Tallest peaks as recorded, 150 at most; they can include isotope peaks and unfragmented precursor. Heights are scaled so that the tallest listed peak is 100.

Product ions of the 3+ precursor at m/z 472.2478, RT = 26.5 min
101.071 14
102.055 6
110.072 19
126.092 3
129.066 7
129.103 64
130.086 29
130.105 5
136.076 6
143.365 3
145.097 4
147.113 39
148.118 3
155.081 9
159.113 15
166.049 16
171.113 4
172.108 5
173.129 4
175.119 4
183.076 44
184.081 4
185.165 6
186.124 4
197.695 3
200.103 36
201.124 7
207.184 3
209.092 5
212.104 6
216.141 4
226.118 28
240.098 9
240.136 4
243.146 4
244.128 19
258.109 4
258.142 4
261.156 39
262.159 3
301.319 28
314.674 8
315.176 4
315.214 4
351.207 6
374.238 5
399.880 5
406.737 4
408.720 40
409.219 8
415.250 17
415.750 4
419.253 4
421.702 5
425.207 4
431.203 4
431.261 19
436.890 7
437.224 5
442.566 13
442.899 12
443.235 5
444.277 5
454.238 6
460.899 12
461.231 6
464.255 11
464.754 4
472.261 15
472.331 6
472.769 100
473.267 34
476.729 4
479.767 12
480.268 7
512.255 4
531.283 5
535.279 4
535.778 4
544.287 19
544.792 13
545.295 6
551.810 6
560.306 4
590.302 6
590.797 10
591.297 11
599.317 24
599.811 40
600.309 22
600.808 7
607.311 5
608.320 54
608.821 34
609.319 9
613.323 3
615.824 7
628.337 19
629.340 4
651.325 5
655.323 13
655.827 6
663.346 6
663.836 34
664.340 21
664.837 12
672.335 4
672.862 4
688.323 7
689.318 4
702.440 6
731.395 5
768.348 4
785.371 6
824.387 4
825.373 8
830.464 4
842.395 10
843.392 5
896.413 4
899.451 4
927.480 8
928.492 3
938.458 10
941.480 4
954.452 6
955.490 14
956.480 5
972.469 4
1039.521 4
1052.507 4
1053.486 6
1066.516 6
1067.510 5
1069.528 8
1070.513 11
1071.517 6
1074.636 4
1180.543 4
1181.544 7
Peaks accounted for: y1 +K 147.113 | y2 +N 261.156 | y3 +I 374.238 | y4 +G 431.261 | y5 +E 560.306 | y7^2 +RL 415.250 | y8^2 +E 479.767 | y9^2 +E 544.287 | y10^2 +Q 608.320 | b2 +AQ 200.103 | y1-18 129.103 | y1-17 130.086 | y2-18 243.146 | y2-17 244.128 | y7-17^2 406.737 | y9-18^2 535.279 | y10-18^2 599.317 | y10-17^2 599.811 | y11-18^2 663.346 | y11-17^2 663.836 | b2-17 183.076 | a2 172.108 | int GI 171.113 | int QE-18 240.098 | int QE 258.109 | imm. Q 101.071 | imm. E 102.055 | y1-18 M+1 130.105 | y1 M+1 148.118 | b2-17 M+1 184.081 | y2 M+1 262.159 | y7^2 M+1 415.750 | y8^2 M+1 480.268 | y9-18^2 M+1 535.778 | y9^2 M+1 544.792 | y9^2 M+2 545.295 | y10-17^2 M+1 600.309 | y10-17^2 M+2 600.808 | y10^2 M+1 608.821 | y10^2 M+2 609.319 | y11-17^2 M+1 664.340 | y11-17^2 M+2 664.837
Proposed peptides:
1. AQQEERLEGINK - 0.99
Elemental formula: C58H99N19O22
Theoretical neutral mass: 1413.7212 Da
Error: +0.3 ppm
Matched intensity: 46%
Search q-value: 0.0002
Measured neutral mass: 1413.722 Da
Order not shown by the fragments: A1-Q2, R6-L7

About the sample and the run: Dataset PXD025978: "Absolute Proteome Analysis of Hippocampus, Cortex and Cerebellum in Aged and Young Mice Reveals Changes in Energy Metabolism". Species: Mus musculus. Conditions of this sample: strain: C57BL/10J; extract: SDS lysate, MED FASP LysC and trypsin digest. The proteins were cleaved with trypsin. The instrument in this experiment was Q Exactive HF; ions were fragmented by HCD.